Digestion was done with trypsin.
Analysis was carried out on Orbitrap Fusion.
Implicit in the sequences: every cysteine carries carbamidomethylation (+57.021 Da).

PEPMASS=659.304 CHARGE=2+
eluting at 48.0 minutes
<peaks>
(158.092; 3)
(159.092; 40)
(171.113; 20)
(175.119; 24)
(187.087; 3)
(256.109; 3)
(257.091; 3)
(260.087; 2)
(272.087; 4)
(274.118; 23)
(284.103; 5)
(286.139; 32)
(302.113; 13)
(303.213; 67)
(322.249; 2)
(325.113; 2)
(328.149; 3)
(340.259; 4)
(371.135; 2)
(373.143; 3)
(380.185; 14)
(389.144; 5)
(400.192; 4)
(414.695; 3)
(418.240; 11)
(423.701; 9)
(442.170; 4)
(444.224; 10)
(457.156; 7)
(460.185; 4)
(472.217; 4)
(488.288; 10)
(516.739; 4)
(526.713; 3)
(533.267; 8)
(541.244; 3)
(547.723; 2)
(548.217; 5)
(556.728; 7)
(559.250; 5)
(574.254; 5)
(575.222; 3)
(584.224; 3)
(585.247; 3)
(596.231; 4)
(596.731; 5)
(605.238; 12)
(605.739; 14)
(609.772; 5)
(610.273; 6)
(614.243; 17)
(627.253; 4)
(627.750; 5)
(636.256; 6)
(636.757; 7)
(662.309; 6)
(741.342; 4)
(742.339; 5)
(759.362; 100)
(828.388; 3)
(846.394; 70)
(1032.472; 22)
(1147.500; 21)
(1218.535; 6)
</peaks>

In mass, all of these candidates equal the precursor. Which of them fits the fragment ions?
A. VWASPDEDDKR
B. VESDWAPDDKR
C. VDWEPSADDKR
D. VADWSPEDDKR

D fits best. Matched b and y ion counts: 10 for A, 7 for B, 6 for C and 19 for D.

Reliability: high
Ion assignments: 759.362 y6+; 846.394 y7+; 303.213 y2+; 159.092 immonium W; 286.139 b3+; 175.119 y1+; 274.118 internal WS; 1032.472 y8+; 1147.500 y9+; 171.113 b2+; 380.185 y6++; 302.113 internal DW; 418.240 y3+; 444.224 a4+; 423.701 y7++; 533.267 y4+; 457.156 internal PEDD; 1218.535 y10+; 662.309 y5+; 610.273 y10++ isotope; 609.772 y10++; 574.254 y9++; 559.250 b5+; 389.144 internal DWS; 742.339 y6-NH3+; 472.217 b4+; 516.739 y8++; 460.185 internal ADWS; 828.388 y7-H2O+; 541.244 b5-H2O+; 585.247 internal PEDDK; 414.695 y7-H2O++; 256.109 internal WS-H2O; 158.092 y1-NH3+; 371.135 internal DWS-H2O